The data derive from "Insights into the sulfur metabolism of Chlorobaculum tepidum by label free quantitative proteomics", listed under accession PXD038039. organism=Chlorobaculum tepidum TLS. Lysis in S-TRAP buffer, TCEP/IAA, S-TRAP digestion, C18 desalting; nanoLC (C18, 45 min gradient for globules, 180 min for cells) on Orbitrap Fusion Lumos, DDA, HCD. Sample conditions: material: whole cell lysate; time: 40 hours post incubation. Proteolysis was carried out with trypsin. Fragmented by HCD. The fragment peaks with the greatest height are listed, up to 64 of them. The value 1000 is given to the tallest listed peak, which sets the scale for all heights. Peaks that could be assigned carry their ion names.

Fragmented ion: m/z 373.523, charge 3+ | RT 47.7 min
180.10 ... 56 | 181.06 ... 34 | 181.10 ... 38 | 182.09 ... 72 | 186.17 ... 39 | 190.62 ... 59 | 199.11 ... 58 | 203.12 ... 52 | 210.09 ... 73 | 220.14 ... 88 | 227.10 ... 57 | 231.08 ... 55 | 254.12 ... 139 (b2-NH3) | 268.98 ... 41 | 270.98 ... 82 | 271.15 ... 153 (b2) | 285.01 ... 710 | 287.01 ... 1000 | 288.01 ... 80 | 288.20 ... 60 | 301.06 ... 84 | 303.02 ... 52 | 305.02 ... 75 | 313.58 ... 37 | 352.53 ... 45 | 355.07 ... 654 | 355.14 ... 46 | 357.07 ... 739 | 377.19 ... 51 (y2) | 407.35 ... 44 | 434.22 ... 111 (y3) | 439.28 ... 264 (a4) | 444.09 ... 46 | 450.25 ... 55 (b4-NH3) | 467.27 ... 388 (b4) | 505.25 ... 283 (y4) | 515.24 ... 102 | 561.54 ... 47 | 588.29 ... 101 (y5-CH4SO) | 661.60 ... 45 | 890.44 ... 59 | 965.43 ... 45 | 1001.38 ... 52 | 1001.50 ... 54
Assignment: NRPVM(ox)AGW(ox)R (75%)
Measured neutral mass: 1117.547 Da